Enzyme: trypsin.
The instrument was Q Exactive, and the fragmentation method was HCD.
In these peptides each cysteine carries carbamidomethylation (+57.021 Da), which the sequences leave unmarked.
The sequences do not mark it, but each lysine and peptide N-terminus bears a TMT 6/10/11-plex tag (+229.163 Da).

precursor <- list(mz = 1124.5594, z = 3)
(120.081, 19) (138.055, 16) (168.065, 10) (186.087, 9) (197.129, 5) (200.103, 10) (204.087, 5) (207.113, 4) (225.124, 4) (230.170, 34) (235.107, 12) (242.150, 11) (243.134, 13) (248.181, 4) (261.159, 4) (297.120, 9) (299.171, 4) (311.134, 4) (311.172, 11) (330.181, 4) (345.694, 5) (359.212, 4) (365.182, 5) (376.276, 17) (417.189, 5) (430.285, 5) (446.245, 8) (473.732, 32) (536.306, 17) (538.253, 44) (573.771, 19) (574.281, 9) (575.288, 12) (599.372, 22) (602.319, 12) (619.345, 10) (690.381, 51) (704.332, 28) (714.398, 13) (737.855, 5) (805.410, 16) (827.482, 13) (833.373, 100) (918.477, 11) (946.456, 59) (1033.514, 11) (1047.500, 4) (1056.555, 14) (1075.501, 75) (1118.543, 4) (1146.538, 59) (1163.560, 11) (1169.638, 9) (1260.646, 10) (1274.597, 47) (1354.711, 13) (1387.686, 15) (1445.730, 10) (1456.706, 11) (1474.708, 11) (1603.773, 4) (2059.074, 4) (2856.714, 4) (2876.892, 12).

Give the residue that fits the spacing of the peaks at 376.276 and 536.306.
A difference of 160.030 is observed; it matches cysteine (C) with carbamidomethylation, residue mass 160.031.

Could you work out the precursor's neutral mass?
The value is 3370.656 Da, the product of (m/z − 1.00728) and 3.

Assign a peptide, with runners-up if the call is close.
ESEEELEAQISFLQGQLNDLDAM[+15.9949]CK
Confidence: 0.90

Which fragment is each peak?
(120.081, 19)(immonium F) (138.055, 16)(?) (168.065, 10)(?) (186.087, 9)(int(QG)) (197.129, 5)(?) (200.103, 10)(int(AQ)) (204.087, 5)(?) (207.113, 4)(int(SF-CO)) (225.124, 4)(int(EL-H2O)) (230.170, 34)(tag ion) (235.107, 12)(int(SF)) (242.150, 11)(int(QI)) (243.134, 13)(int(EL)) (248.181, 4)(?) (261.159, 4)(int(FL)) (297.120, 9)(?) (299.171, 4)(int(LQG)) (311.134, 4)(?) (311.172, 11)(?) (330.181, 4)(?) (345.694, 5)(?) (359.212, 4)(b1) (365.182, 5)(?) (376.276, 17)(y1) (417.189, 5)(?) (430.285, 5)(?) (446.245, 8)(b2) (473.732, 32)(?) (536.306, 17)(y2) (538.253, 44)(?) (573.771, 19)(?) (574.281, 9)(?) (575.288, 12)(b3) (599.372, 22)(?) (602.319, 12)(?) (619.345, 10)(y3-CH4SO) (690.381, 51)(y4-CH4SO) (704.332, 28)(b4) (714.398, 13)(?) (737.855, 5)(?) (805.410, 16)(y5-CH4SO) (827.482, 13)(?) (833.373, 100)(b5) (918.477, 11)(?) (946.456, 59)(b6) (1033.514, 11)(y7-CH4SO) (1047.500, 4)(a7) (1056.555, 14)(?) (1075.501, 75)(b7) (1118.543, 4)(prec-H2O+++) (1146.538, 59)(b8) (1163.560, 11)(?) (1169.638, 9)(?) (1260.646, 10)(y9-CH4SO) (1274.597, 47)(b9) (1354.711, 13)(?) (1387.686, 15)(b10) (1445.730, 10)(y11-CH4SO) (1456.706, 11)(b11-H2O) (1474.708, 11)(b11) (1603.773, 4)(b12-H2O) (2059.074, 4)(?) (2856.714, 4)(?) (2876.892, 12)(?).